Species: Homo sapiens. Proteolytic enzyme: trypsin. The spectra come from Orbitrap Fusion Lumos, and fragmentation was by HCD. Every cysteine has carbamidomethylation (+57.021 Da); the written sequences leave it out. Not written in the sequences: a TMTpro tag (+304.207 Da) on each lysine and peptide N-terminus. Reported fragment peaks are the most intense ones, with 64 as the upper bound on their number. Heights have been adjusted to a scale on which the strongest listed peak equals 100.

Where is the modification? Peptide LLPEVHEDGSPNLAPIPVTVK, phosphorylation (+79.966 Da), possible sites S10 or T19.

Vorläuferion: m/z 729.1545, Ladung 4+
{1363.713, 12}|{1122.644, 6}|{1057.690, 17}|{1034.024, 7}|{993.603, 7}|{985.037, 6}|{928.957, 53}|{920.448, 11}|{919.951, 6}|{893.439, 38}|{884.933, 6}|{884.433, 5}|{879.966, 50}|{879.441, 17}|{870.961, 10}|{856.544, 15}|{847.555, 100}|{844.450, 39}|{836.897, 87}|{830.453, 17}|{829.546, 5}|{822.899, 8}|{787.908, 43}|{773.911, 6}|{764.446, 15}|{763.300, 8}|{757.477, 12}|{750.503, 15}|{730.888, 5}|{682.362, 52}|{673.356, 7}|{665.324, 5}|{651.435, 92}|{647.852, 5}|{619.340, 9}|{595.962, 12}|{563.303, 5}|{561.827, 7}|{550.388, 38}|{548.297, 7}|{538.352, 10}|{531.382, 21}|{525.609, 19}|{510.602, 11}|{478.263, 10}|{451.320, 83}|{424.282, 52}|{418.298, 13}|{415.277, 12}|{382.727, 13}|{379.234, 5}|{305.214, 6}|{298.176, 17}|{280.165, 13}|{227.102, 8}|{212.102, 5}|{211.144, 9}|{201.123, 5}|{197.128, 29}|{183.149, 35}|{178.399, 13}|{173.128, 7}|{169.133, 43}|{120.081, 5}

The ion evidence from y3+ at 651.435, b12++ at 836.897 and y5+ at 847.555 matches a modified S10 and not a modification on T19. Modification site S10, peptide LLPEVHEDGS(+79.97)PNLAPIPVTVK.

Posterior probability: 0.99
Assigned peaks: y1+ +K 451.32 | y2+ +V 550.39 | y3+ +T 651.44 | y4+ +V 750.50 | y5+ +P 847.56 | y5++ 424.28 | y7+ +PI 1057.69 | b1+ +L 418.30 | b2+ +L 531.38 | b4+ +PE 757.48 | b5+ +V 856.54 | b6+ +H 993.60 | b7+ +E 1122.64 | b7++ 561.83 | b8++ +D 619.34 | b9++ +G 647.85 | b12++ +S(+79.97)PN 836.90 | b13++ +L 893.44 | b14++ +A 928.96 | b16++ +PI 1034.02 | y5-H2O+ 829.55 | y5-H2O++ 415.28 | y13-NH3++ 830.45 | b10-H3PO4+ 1363.71 | b10-H3PO4++ 682.36 | b11-H3PO4++ 730.89 | b12-H3PO4++ 787.91 | b13-H3PO4++ 844.45 | b13-H2O++ 884.43 | b13-NH3++ 884.93 | b14-H3PO4++ 879.97 | b14-H2O++ 919.95 | b14-NH3++ 920.45 | b16-H3PO4++ 985.04 | internal PV-CO 169.13 | internal VT-CO 173.13 | internal LP-CO 183.15 | internal PV 197.13 | internal VT 201.12 | internal LP 211.14 | internal PN 212.10 | internal PE 227.10 | internal PVT-H2O 280.17 | internal PVT 298.18 | internal APIP 379.23 | whole tag 305.21